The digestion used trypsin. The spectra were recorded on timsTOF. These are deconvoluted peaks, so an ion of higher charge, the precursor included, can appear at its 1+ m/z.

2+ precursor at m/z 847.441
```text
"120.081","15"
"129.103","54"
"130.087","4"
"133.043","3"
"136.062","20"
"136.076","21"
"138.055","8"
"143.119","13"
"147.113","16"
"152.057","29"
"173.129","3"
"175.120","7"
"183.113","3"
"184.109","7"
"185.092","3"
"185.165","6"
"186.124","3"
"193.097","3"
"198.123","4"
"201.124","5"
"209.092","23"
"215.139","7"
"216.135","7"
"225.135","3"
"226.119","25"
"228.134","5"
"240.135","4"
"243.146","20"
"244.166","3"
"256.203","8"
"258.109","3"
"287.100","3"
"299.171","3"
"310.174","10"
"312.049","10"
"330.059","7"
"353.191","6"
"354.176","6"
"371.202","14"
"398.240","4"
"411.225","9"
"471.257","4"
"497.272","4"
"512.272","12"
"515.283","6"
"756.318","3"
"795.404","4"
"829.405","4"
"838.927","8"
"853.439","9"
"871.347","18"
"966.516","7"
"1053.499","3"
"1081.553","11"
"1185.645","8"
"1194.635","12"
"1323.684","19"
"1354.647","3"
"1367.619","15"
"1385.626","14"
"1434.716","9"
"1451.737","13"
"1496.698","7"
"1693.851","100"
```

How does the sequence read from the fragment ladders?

The precursor at m/z 847.441 with charge 2+ has a neutral mass of 1692.867 Da.

y series, C-terminal residue first, counted from water plus a proton (19.018):
y1 147.113: +128.095 = K
y2 310.174: +163.061 = Y
y3 411.225: +101.051 = T
y4 512.272: +101.047 = T
y 853.439: +341.167 = a gap (residues unknown)
y 966.516: +113.077 = L/I
y 1081.553: +115.037 = D
y 1194.635: +113.082 = L/I
y 1323.684: +129.049 = E
y 1451.737: +128.053 = Q
Last y ion to whole peptide (MH+): 242.14 = a gap, perhaps E + L/I, or K + N

b ladder, read from the N-terminal end, beginning with a proton (1.007):
b2 243.146: +242.139 = a gap, perhaps E + L/I, or K + N
b3 371.202: +128.056 = Q

Result: [gap 242.139]QELDL[gap 341.167]TTYK, incomplete where a mass is shown. Any L could be I.

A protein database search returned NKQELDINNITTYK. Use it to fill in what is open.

242.139 Da is NK, whose residues add up to 242.138.
341.167 Da is NNI, whose residues add up to 341.170.
The peptide's calculated mass is 1692.868 Da.

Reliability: firm
Matched peaks:
129.10 → y(1)-H2O
130.09 → y(1)-NH3
136.08 → imm(Y)
147.11 → y(1)
225.14 → b(2)-H2O
226.12 → b(2)-NH3
243.15 → b(2)
310.17 → y(2)
353.19 → b(3)-H2O
354.18 → b(3)-NH3
371.20 → b(3)
411.23 → y(3)
512.27 → y(4)
838.93 → prec-NH3²⁺
853.44 → y(7)
966.52 → y(8)
1081.55 → y(9)
1194.64 → y(10)
1323.68 → y(11)
1434.72 → y(12)-NH3
1451.74 → y(12)